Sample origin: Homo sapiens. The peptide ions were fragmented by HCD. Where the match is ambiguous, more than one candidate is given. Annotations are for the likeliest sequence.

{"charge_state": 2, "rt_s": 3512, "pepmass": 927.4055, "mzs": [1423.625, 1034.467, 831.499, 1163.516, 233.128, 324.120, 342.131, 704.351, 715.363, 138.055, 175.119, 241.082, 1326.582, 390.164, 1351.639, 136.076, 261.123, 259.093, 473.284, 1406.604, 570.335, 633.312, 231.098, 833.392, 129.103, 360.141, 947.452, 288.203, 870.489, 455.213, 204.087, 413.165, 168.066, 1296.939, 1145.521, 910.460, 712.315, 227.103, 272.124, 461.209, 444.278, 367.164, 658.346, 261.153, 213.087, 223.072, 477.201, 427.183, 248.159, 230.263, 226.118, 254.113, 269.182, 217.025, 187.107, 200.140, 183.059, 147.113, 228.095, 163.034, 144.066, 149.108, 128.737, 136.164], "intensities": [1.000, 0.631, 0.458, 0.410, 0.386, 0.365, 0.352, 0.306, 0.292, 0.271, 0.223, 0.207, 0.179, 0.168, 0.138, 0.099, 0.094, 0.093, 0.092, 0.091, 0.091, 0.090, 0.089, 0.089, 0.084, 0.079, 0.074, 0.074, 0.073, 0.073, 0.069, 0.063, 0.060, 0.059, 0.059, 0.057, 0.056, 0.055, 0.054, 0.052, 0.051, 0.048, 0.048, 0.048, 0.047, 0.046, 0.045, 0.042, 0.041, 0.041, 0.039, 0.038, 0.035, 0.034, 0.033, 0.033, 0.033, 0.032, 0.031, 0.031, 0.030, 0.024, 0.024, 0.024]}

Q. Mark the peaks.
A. 136.076 (immonium Y) | 175.119 (y1) | 231.098 (a2) | 233.128 (internal-PY-CO) | 241.082 (b2-H2O) | 259.093 (b2) | 261.123 (internal-PY) | 288.203 (y2) | 342.131 (b3-H2O) | 360.141 (b3) | 390.164 (internal-PYE) | 413.165 (b4-H2O) | 473.284 (y4) | 477.201 (internal-PYES) | 633.312 (y5) | 704.351 (y6) | 712.315 (y12 2+) | 833.392 (y7) | 1034.467 (y9) | 1163.516 (y10) | 1326.582 (y11) | 1406.604 (y12-NH3) | 1423.625 (y12)

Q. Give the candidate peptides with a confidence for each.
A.
  EETAPYESNEAC(cam)GQLR - secure, 99%

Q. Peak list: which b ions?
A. b2 and b3.

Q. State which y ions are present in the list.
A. y1, y2, y4, y5, y6, y7, y9, y10, y11 and y12.

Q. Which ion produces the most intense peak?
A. m/z: 1423.625 | Ion: y12 | Description: the last 12 residues (PYESNEACGQLR), charge 1+